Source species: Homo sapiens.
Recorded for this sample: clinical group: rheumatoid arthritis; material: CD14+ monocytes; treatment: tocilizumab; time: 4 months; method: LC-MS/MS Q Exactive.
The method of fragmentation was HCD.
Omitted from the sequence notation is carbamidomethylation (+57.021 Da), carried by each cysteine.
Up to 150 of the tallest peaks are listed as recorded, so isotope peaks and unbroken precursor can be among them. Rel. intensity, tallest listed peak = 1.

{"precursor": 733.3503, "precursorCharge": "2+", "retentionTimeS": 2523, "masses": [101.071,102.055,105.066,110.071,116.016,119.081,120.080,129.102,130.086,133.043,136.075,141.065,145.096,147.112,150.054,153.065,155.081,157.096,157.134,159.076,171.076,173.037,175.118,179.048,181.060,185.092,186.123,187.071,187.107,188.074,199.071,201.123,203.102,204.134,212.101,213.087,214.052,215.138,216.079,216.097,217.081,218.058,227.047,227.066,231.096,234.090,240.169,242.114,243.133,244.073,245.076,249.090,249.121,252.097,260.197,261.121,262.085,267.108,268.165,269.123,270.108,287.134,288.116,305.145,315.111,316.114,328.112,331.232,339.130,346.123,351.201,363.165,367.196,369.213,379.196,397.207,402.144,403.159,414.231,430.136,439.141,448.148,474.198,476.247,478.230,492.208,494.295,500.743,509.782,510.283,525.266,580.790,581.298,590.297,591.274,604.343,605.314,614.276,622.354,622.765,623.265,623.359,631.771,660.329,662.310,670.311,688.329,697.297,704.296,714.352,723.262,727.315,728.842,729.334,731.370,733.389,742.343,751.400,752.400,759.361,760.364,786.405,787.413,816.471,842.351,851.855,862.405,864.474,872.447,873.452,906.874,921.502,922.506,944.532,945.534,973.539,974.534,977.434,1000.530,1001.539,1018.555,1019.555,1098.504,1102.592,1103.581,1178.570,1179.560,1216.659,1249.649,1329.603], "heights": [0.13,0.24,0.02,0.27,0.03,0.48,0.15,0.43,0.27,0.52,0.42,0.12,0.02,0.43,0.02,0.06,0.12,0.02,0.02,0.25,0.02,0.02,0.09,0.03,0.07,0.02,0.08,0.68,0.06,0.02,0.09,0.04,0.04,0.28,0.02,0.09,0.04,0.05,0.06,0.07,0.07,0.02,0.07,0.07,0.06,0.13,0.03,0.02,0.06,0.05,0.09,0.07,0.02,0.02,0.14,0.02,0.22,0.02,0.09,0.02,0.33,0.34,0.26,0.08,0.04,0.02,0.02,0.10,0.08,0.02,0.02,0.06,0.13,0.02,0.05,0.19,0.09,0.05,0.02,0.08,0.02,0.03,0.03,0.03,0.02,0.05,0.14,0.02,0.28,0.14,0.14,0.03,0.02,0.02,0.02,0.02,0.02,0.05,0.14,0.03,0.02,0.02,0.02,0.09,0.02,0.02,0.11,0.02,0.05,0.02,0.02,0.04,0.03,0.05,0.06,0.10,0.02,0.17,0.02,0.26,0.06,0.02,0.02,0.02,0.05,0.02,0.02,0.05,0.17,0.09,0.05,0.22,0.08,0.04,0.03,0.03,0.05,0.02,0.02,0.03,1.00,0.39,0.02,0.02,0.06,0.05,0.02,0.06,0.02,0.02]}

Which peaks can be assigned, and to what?
147.11 (y1 +K), 260.20 (y2 +I), 331.23 (y3 +A), 494.30 (y4 +Y), 622.35 (y5 +Q), 751.40 (y6 +E), 864.47 (y7 +L), 921.50 (y8 +G), 1018.56 (y9 +P), 509.78 (y9²⁺), 187.07 (b2 +GE), 288.12 (b3 +T), 448.15 (b4 +C), 129.10 (y1-H2O), 130.09 (y1-NH3), 367.20 (y6-H2O²⁺), 580.79 (y10-H2O²⁺), 270.11 (b3-H2O), 430.14 (b4-H2O), 697.30 (b7-H2O), 159.08 (a2), 155.08 (internal PG), 203.10 (internal ET-CO), 213.09 (internal ET-H2O), 215.14 (internal LE-CO), 231.10 (internal ET), 234.09 (internal TC-CO), 243.13 (internal LE), 244.07 (internal TC-H2O), 262.09 (internal TC), 268.17 (internal PGL), 315.11 (internal CPG), 363.17 (internal QYA), 397.21 (internal PGLE), 476.25 (internal QYAI), 492.21 (internal EQYA), 525.27 (internal PGLEQ), 688.33 (internal PGLEQY), 101.07 (Q immonium), 102.06 (E immonium), 133.04 (C(cam) immonium), 136.08 (Y immonium), 188.07 (b2 iso1), 316.11 (internal CPG iso1), 510.28 (y9²⁺ iso1), 623.36 (y5 iso1), 752.40 (y6 iso1), 922.51 (y8 iso1), 1019.56 (y9 iso1)

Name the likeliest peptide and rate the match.
GETCPGLEQYAIK (confidence 99%)

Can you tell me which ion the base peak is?
m/z 1018.555 is assigned as y9, that is, the last 9 residues (PGLEQYAIK), charge 1+.

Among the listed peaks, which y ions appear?
y1, y2, y3, y4, y5, y6, y7, y8 and y9.

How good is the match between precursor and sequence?
The mass error is -4.0 ppm, as the calculated m/z is 733.3532.